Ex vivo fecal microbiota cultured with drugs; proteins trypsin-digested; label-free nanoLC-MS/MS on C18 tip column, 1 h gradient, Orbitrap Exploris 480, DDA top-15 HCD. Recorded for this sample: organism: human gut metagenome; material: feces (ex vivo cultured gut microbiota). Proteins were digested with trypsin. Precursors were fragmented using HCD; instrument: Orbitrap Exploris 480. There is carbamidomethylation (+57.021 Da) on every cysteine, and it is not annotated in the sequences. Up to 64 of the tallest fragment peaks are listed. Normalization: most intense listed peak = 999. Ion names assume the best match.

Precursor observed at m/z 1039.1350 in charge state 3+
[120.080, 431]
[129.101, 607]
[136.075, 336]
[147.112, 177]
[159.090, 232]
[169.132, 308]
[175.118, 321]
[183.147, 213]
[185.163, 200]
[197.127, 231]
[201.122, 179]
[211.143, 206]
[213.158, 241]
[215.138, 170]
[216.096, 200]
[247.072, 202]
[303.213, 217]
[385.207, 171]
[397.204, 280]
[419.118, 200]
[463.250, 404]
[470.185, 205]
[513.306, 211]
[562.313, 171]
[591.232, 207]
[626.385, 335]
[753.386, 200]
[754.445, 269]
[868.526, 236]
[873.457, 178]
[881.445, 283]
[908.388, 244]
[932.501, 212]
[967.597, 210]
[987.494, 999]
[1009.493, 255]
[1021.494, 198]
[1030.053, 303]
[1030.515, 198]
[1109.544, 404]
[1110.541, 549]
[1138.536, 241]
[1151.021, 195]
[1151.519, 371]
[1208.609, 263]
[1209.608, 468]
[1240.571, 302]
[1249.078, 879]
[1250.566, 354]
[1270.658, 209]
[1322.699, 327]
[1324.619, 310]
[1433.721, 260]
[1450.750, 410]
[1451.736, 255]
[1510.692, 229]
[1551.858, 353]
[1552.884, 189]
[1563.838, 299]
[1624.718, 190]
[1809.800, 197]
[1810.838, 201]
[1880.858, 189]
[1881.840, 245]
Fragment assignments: y1 +R 175.12 | y2 +K 303.21 | y6 753.39 | y8 +GA 881.45 | y9 +Q 1009.49 | y10 +E 1138.54 | y11 +W 1324.62 | y13 +GE 1510.69 | y14 +N 1624.72 | y16 +NA 1809.80 | y17 +A 1880.86 | y21++ 1151.02 | y23++ +PV 1249.08 | b2 +MD 247.07 | b4 +GD 419.12 | y23-NH3++ 1240.57 | internal-GAS 216.10 | imm(F) 120.08 | imm(Y) 136.08 | imm(W) 159.09 | y21++ 13C 1151.52
ID: MDGDSLPVSSFVANANGEWEQGASAYEKR [high, 99%]
Modified residues: none
Share of listed intensity explained: 33%
Residues whose order the peaks leave open: M1-D2, G3-D4, S5-L6, P7-V8, S9-V12, N14-A15, G17-E18, G22-A23, S24-E27
Looks chimeric with: VLGDKIQLVGDDLFVTNTK, charge 2, m/z 1038.08; its peaks: y1 147.11 | b2 213.16 | b4 385.21 | y4 463.25 | y5 562.31 | b6 626.39 | b7 754.45 | y10 1109.54 | y11 1208.61